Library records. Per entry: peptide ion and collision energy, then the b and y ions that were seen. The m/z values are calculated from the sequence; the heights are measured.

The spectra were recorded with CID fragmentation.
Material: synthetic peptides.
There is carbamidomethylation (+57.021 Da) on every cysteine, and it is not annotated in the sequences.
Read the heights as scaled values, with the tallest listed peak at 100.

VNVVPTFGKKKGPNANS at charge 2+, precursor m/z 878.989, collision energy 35
> 313.19; 22 "b3+"
> 405.17; 1 "y4+"
> 408.22; 1 "y8++"
> 412.26; 6 "b4+"
> 472.27; 1 "y9++"
> 500.78; 2 "y10++"
> 502.23; 2 "y5+"
> 509.31; 1 "b5+"
> 535.82; 1 "b10++"
> 559.25; 8 "y6+"
> 574.31; 3 "y11++"
> 610.36; 1 "b6+"
> 624.84; 3 "y12++"
> 628.38; 1 "b12++"
> 673.36; 78 "y13++"
> 687.34; 14 "y7+"
> 722.90; 25 "y14++"
> 733.93; 4 "b14++"
> 757.42; 3 "b7+"
> 769.45; 8 "b15++"
> 772.43; 10 "y15++"
> 814.45; 6 "b8+"
> 815.44; 17 "y8+"
> 826.47; 26 "b16++"
> 829.45; 5 "y16++"
> 942.54; 2 "b9+"
> 943.53; 3 "y9+"
> 1000.55; 14 "y10+"
> 1070.64; 6 "b10+"
> 1147.62; 5 "y11+"
> 1198.73; 16 "b11+"
> 1248.67; 5 "y12+"
> 1255.75; 2 "b12+"
> 1345.72; 100 "y13+"
> 1352.80; 1 "b13+"
> 1444.79; 3 "y14+"
> 1466.85; 1 "b14+"
> 1543.86; 1 "y15+"

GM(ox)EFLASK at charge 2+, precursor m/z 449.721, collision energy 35
> 147.11; 3 "y1+"
> 205.06; 22 "b2+"
> 234.14; 15 "y2+"
> 305.18; 22 "y3+"
> 334.11; 13 "b3+"
> 418.27; 73 "y4+"
> 421.21; 13 "y7++"
> 481.18; 4 "b4+"
> 565.33; 30 "y5+"
> 594.26; 12 "b5+"
> 665.30; 16 "b6+"
> 694.38; 100 "y6+"
> 752.33; 7 "b7+"
> 841.41; 1 "y7+"

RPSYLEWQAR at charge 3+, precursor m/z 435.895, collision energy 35
> 171.10; 1 "b3++"
> 175.12; 26 "y1+"
> 187.61; 2 "y3++"
> 246.16; 16 "y2+"
> 252.63; 1 "b4++"
> 254.16; 12 "b2+"
> 280.65; 31 "y4++"
> 309.17; 24 "b5++"
> 341.19; 2 "b3+"
> 345.17; 9 "y5++"
> 373.70; 100 "b6++"
> 374.21; 100 "y3+"
> 401.71; 13 "y6++"
> 466.73; 41 "b7++"
> 483.25; 1 "y7++"
> 504.26; 22 "b4+"
> 526.76; 8 "y8++"
> 530.76; 31 "b8++"
> 560.29; 51 "y4+"
> 566.28; 6 "b9++"
> 575.29; 1 "y9++"
> 617.34; 15 "b5+"
> 689.34; 17 "y5+"
> 746.38; 17 "b6+"
> 802.42; 2 "y6+"
> 932.46; 1 "b7+"
> 965.48; 1 "y7+"

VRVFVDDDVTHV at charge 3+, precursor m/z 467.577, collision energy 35
> 178.13; 1 "b3++"
> 228.13; 5 "y4++"
> 251.66; 3 "b4++"
> 255.15; 7 "y2+"
> 256.18; 10 "b2+"
> 285.65; 8 "y5++"
> 301.19; 28 "b5++"
> 343.16; 28 "y6++"
> 355.25; 9 "b3+"
> 356.19; 100 "y3+"
> 358.71; 49 "b6++"
> 400.67; 44 "y7++"
> 416.22; 54 "b7++"
> 450.21; 27 "y8++"
> 455.26; 67 "y4+"
> 473.74; 11 "b8++"
> 502.31; 37 "b4+"
> 523.27; 55 "b9++"
> 523.74; 55 "y9++"
> 570.29; 36 "y5+"
> 573.28; 9 "y10++"
> 573.79; 9 "b10++"
> 601.38; 50 "b5+"
> 642.32; 11 "b11++"
> 651.33; 1 "y11++"
> 685.32; 27 "y6+"
> 716.41; 23 "b6+"
> 800.34; 24 "y7+"
> 831.44; 6 "b7+"
> 899.41; 1 "y8+"
> 946.46; 10 "b8+"
> 1045.53; 1 "b9+"
> 1046.48; 1 "y9+"

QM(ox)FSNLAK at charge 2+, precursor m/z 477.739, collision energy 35
> 147.11; 19 "y1+"
> 218.15; 30 "y2+"
> 223.14; 1 "y4++"
> 276.10; 9 "b2+"
> 331.23; 32 "y3+"
> 340.19; 2 "y6++"
> 413.71; 20 "y7++"
> 423.17; 7 "b3+"
> 445.28; 47 "y4+"
> 510.20; 2 "b4+"
> 532.31; 69 "y5+"
> 624.24; 3 "b5+"
> 679.38; 100 "y6+"
> 737.33; 2 "b6+"
> 808.37; 8 "b7+"
> 826.41; 4 "y7+"

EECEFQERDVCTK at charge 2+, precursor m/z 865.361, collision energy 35
> 248.16; 4 "y2+"
> 259.09; 2 "b2+"
> 408.19; 37 "y3+"
> 419.12; 5 "b3+"
> 454.22; 1 "y7++"
> 507.26; 62 "y4+"
> 518.25; 2 "y8++"
> 548.17; 6 "b4+"
> 591.78; 21 "y9++"
> 612.24; 2 "b9++"
> 622.29; 12 "y5+"
> 656.30; 2 "y10++"
> 661.77; 2 "b10++"
> 695.23; 4 "b5+"
> 736.32; 85 "y11++"
> 741.78; 2 "b11++"
> 778.39; 32 "y6+"
> 800.84; 33 "y12++"
> 823.29; 3 "b6+"
> 907.43; 21 "y7+"
> 952.34; 4 "b7+"
> 1035.49; 20 "y8+"
> 1108.44; 11 "b8+"
> 1182.56; 31 "y9+"
> 1223.46; 100 "b9+"
> 1311.60; 9 "y10+"
> 1322.53; 49 "b10+"
> 1471.63; 2 "y11+"
> 1482.56; 30 "b11+"
> 1583.61; 19 "b12+"
> 1600.67; 1 "y12+"

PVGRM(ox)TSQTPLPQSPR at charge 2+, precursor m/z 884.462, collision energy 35
> 254.15; 1 "b3+"
> 272.17; 6 "y2+"
> 359.20; 18 "y3+"
> 410.25; 24 "b4+"
> 437.22; 1 "b8++"
> 487.26; 8 "y4+"
> 512.28; 2 "y9++"
> 536.27; 5 "b10++"
> 557.29; 6 "b5+"
> 584.32; 88 "y5+"
> 592.81; 2 "b11++"
> 606.32; 2 "y11++"
> 641.33; 3 "b12++"
> 658.33; 8 "b6+"
> 679.84; 6 "y12++"
> 697.40; 5 "y6+"
> 705.36; 11 "b13++"
> 745.37; 10 "b7+"
> 748.88; 14 "b14++"
> 757.89; 15 "y13++"
> 786.40; 17 "y14++"
> 794.45; 100 "y7+"
> 797.41; 3 "b15++"
> 835.94; 29 "y15++"
> 873.42; 20 "b8+"
> 895.50; 42 "y8+"
> 974.47; 28 "b9+"
> 1023.56; 14 "y9+"
> 1110.59; 29 "y10+"
> 1184.61; 49 "b11+"
> 1211.64; 11 "y11+"
> 1358.67; 32 "y12+"
> 1409.72; 13 "b13+"
> 1496.75; 5 "b14+"
> 1593.81; 4 "b15+"

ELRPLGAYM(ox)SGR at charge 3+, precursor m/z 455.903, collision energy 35
> 160.09; 1 "y3++"
> 175.12; 2 "y1+"
> 200.12; 1 "b3++"
> 232.14; 10 "y2+"
> 233.61; 13 "y4++"
> 243.13; 1 "b2+"
> 305.19; 1 "b5++"
> 315.14; 100 "y5++"
> 319.17; 69 "y3+"
> 333.70; 1 "b6++"
> 350.66; 25 "y6++"
> 369.22; 7 "b7++"
> 379.17; 23 "y7++"
> 399.24; 2 "b3+"
> 435.71; 1 "y8++"
> 450.75; 2 "b8++"
> 466.21; 96 "y4+"
> 484.24; 6 "y9++"
> 496.29; 1 "b4+"
> 524.27; 13 "b9++"
> 562.29; 10 "y10++"
> 567.78; 3 "b10++"
> 596.29; 1 "b11++"
> 609.37; 2 "b5+"
> 629.27; 51 "y5+"
> 666.39; 3 "b6+"
> 700.31; 4 "y6+"
> 737.43; 6 "b7+"
> 757.33; 8 "y7+"
> 870.41; 1 "y8+"
> 900.49; 1 "b8+"
> 967.47; 1 "y9+"

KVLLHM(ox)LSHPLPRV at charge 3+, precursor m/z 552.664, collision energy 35
> 171.13; 1 "b3++"
> 186.12; 1 "y3++"
> 228.17; 2 "b2+"
> 274.19; 2 "y2+"
> 291.19; 4 "y5++"
> 296.20; 2 "b5++"
> 341.25; 3 "b3+"
> 359.72; 13 "y6++"
> 371.24; 8 "y3+"
> 403.24; 1 "y7++"
> 426.26; 4 "b7++"
> 454.34; 6 "b4+"
> 484.32; 7 "y4+"
> 533.30; 13 "y9++"
> 538.31; 26 "b9++"
> 581.38; 64 "y5+"
> 586.83; 2 "b10++"
> 591.40; 4 "b5+"
> 601.83; 23 "y10++"
> 643.38; 3 "b11++"
> 658.37; 12 "y11++"
> 691.90; 6 "b12++"
> 714.91; 39 "y12++"
> 718.44; 15 "y6+"
> 738.43; 1 "b6+"
> 764.45; 100 "y13++"
> 769.95; 18 "b13++"
> 805.47; 5 "y7+"
> 851.52; 1 "b7+"
> 918.55; 2 "y8+"
> 938.55; 2 "b8+"
> 1065.59; 1 "y9+"
> 1075.61; 2 "b9+"

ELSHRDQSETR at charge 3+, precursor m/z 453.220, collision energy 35
> 175.12; 8 "y1+"
> 203.11; 1 "y3++"
> 234.12; 1 "b4++"
> 243.13; 8 "b2+"
> 246.62; 4 "y4++"
> 276.17; 67 "y2+"
> 310.65; 2 "y5++"
> 312.17; 10 "b5++"
> 330.17; 3 "b3+"
> 368.17; 6 "y6++"
> 369.68; 12 "b6++"
> 405.21; 10 "y3+"
> 433.71; 25 "b7++"
> 446.22; 41 "y7++"
> 467.22; 1 "b4+"
> 477.23; 8 "b8++"
> 492.24; 20 "y4+"
> 514.75; 31 "y8++"
> 541.75; 49 "b9++"
> 558.26; 100 "y9++"
> 614.81; 2 "y10++"
> 620.30; 18 "y5+"
> 623.33; 2 "b5+"
> 735.33; 4 "y6+"
> 738.35; 1 "b6+"

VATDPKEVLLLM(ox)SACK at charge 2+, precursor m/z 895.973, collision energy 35
> 272.16; 2 "b3+"
> 307.14; 8 "y2+"
> 378.18; 4 "y3+"
> 387.19; 11 "b4+"
> 465.21; 13 "y4+"
> 476.25; 1 "y8++"
> 477.27; 1 "b9++"
> 484.24; 3 "b5+"
> 533.81; 1 "b10++"
> 590.31; 2 "y10++"
> 590.35; 2 "b11++"
> 612.25; 21 "y5+"
> 612.34; 21 "b6+"
> 654.36; 4 "y11++"
> 663.87; 2 "b12++"
> 702.88; 100 "y12++"
> 707.39; 3 "b13++"
> 725.33; 30 "y6+"
> 741.38; 6 "b7+"
> 742.91; 2 "b14++"
> 760.40; 6 "y13++"
> 810.92; 15 "y14++"
> 822.92; 4 "b15++"
> 838.42; 28 "y7+"
> 840.45; 17 "b8+"
> 846.44; 10 "y15++"
> 951.50; 28 "y8+"
> 953.53; 14 "b9+"
> 1050.57; 19 "y9+"
> 1066.61; 17 "b10+"
> 1179.61; 36 "y10+"
> 1179.70; 36 "b11+"
> 1307.71; 3 "y11+"
> 1326.73; 5 "b12+"
> 1404.76; 34 "y12+"
> 1413.77; 2 "b13+"
> 1484.80; 5 "b14+"
> 1519.79; 2 "y13+"
> 1620.83; 1 "y14+"
> 1644.83; 2 "b15+"
> 1691.87; 1 "y15+"